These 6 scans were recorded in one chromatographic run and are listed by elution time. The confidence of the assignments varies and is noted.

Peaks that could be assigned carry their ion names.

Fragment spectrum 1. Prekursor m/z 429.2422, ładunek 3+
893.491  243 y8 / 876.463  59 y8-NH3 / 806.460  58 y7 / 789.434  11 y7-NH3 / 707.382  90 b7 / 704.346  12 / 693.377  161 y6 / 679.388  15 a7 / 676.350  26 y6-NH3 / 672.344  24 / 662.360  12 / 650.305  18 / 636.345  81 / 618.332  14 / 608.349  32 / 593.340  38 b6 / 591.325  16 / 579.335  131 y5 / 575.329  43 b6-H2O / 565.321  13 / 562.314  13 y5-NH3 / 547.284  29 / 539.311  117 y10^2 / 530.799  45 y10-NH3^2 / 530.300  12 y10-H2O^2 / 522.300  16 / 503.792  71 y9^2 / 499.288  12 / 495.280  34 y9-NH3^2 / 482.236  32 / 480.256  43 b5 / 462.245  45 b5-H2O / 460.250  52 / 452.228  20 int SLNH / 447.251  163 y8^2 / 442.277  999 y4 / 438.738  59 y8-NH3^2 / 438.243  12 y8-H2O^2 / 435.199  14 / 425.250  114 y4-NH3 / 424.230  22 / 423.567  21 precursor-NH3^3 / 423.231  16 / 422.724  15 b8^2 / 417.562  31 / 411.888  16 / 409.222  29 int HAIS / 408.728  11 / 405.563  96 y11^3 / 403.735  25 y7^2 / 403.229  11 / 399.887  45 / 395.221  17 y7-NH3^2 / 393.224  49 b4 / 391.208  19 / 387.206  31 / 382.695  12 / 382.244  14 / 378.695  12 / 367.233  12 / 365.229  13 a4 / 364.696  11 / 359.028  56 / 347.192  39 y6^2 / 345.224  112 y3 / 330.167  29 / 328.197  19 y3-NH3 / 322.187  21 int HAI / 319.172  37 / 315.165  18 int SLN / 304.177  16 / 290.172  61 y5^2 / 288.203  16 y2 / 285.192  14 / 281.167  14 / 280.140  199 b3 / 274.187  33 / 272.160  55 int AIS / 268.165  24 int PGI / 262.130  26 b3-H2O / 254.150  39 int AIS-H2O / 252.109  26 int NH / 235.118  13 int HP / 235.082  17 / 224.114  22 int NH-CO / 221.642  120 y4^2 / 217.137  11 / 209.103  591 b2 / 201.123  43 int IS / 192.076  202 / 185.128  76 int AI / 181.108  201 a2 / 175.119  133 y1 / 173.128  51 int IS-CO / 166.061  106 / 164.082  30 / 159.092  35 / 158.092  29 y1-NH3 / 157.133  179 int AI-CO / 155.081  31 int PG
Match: AHAISLNHPGIR [0.99]
Share of listed intensity explained: 80%
Bonds covered: 11 of 11
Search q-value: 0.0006

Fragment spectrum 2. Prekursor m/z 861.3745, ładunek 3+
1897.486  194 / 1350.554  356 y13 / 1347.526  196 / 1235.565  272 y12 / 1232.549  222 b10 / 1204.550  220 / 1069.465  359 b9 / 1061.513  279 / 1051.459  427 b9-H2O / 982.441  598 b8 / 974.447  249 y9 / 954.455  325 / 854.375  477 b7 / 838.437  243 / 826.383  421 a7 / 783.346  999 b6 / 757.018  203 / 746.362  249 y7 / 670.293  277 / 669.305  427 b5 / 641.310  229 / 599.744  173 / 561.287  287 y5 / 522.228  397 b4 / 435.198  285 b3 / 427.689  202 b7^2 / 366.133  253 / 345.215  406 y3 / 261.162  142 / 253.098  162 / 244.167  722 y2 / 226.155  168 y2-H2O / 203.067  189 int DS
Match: RYDSFNAQSYDSSSNNNASETPK [0.99]
Share of listed intensity explained: 73%
Bonds covered: 14 of 22
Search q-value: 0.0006

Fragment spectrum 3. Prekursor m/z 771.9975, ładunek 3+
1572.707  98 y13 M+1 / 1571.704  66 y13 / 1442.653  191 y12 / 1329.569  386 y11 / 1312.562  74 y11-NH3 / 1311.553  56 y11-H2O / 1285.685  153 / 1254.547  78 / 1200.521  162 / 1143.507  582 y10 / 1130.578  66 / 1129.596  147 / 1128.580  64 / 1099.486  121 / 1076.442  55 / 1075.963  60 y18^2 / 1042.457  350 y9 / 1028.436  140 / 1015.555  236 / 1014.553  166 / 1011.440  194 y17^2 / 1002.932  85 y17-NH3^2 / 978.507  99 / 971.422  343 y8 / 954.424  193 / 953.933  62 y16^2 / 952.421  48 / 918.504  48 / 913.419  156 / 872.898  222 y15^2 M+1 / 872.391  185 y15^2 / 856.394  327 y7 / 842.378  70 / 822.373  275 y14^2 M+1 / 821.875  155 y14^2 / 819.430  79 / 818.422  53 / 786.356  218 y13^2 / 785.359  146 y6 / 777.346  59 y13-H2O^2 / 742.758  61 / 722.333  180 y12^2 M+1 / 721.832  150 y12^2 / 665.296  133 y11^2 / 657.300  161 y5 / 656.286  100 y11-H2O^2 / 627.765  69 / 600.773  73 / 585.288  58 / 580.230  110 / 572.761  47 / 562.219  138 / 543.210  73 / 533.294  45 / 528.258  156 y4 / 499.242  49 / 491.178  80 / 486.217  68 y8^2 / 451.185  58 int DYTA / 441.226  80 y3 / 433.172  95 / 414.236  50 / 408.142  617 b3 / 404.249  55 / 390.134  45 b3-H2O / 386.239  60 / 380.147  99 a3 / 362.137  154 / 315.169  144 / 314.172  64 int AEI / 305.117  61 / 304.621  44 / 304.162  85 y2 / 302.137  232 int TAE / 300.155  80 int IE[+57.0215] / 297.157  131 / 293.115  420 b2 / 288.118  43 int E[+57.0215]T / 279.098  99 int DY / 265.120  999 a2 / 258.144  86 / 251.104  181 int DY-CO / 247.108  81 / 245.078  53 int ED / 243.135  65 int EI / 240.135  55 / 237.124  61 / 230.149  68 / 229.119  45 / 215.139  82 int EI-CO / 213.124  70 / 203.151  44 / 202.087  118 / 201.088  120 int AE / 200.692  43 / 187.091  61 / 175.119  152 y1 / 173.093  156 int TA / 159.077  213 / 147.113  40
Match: YEDYTAEIE[+57.0215]TADAQESHER [0.65]

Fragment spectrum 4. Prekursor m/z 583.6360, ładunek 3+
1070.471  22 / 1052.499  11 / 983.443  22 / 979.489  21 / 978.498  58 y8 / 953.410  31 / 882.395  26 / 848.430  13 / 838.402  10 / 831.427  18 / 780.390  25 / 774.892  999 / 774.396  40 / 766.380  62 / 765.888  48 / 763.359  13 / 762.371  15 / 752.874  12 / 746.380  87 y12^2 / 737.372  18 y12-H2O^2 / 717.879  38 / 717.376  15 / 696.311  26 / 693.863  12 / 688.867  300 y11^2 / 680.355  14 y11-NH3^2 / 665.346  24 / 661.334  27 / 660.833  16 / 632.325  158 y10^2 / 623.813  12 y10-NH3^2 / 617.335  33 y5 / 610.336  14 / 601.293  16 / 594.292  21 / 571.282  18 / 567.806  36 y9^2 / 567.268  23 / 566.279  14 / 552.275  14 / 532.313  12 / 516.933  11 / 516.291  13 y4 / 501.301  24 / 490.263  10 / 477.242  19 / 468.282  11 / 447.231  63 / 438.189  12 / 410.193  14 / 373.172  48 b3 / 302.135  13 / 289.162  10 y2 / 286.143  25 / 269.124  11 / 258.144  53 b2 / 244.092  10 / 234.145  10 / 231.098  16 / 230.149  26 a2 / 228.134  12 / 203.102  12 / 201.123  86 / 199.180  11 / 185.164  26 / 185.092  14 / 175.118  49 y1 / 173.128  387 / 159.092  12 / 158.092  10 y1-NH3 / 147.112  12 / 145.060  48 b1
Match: [+57.0215]-SLDIERPTYTNLNR [0.40]; alternatively SLD[+57.0215]IERPTYTNLNR [0.30]
Localization is not certain.

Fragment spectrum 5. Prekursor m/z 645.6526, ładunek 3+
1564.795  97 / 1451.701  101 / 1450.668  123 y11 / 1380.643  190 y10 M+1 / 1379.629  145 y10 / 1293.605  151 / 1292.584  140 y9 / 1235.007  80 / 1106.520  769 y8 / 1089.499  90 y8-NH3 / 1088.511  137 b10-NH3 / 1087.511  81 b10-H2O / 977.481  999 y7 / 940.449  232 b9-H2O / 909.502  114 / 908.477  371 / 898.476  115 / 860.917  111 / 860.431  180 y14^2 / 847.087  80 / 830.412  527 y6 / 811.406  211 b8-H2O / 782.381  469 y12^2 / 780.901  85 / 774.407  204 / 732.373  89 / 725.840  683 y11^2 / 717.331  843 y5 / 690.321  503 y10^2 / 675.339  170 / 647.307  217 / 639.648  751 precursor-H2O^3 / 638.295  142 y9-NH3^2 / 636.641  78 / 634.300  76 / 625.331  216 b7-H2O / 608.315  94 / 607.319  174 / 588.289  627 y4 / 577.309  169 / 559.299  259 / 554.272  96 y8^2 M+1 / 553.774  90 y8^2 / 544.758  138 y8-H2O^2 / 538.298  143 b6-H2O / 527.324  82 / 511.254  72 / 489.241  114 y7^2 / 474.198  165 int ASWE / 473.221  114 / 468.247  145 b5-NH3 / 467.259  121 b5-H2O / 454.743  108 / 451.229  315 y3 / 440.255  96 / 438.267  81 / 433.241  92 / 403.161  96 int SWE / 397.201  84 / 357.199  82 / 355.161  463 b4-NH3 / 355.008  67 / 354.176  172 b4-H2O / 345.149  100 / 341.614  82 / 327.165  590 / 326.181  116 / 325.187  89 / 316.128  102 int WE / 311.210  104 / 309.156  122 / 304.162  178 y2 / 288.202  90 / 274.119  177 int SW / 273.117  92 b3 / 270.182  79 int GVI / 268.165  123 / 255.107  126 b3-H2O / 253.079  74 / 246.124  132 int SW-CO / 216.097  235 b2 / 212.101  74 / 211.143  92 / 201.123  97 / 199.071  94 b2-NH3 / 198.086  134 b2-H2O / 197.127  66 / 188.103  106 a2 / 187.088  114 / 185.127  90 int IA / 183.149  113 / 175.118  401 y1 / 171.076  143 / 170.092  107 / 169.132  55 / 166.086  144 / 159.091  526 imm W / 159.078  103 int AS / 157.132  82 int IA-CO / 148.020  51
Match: QSGVIASWEFLEHFER [0.99]
Share of listed intensity explained: 67%
Bonds covered: 14 of 15
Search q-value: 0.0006

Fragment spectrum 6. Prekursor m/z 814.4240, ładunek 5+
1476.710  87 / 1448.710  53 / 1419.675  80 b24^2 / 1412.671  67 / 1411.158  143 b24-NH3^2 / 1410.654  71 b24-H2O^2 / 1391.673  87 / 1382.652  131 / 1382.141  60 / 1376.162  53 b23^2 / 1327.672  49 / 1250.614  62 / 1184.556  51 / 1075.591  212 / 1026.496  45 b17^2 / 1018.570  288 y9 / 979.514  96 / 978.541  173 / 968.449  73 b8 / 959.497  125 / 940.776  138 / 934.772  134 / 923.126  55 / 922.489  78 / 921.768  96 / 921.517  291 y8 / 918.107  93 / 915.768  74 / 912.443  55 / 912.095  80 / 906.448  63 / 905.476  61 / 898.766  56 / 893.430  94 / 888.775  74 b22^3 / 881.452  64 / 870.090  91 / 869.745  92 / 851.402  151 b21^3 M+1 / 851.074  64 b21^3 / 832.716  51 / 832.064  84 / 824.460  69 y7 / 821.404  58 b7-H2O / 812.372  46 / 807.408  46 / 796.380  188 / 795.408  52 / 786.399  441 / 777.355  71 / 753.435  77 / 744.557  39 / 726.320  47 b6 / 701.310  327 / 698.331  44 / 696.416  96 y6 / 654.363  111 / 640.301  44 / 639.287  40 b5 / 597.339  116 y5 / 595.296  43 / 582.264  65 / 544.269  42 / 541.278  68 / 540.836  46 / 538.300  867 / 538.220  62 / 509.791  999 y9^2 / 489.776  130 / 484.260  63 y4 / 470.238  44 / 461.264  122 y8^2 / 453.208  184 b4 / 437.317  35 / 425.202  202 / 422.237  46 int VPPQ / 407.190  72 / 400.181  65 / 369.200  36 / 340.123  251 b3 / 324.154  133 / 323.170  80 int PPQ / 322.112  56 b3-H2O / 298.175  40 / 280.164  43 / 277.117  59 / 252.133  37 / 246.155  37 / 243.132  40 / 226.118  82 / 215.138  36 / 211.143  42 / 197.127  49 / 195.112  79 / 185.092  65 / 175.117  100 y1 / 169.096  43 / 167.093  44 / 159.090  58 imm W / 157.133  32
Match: DSHIWSIEH[+57.0215]PTYSALTRPLC[+57.0215]ELSSLVPPQVLATHR [0.40]; alternatively DSHIWSIEHPTYSALTRPLC[+57.0215]ELSSLVPPQVLATH[+57.0215]R [0.20]; alternatively DSHIWSIEHPTYSALTRPLC[+57.0215]E[+57.0215]LSSLVPPQVLATHR [0.05]
Localization is not certain.

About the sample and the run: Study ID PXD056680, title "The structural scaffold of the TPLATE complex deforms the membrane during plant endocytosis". In terms of species, the sample is from Arabidopsis thaliana. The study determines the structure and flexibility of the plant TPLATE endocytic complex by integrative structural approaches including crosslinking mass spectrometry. The peptides result from digestion with trypsin.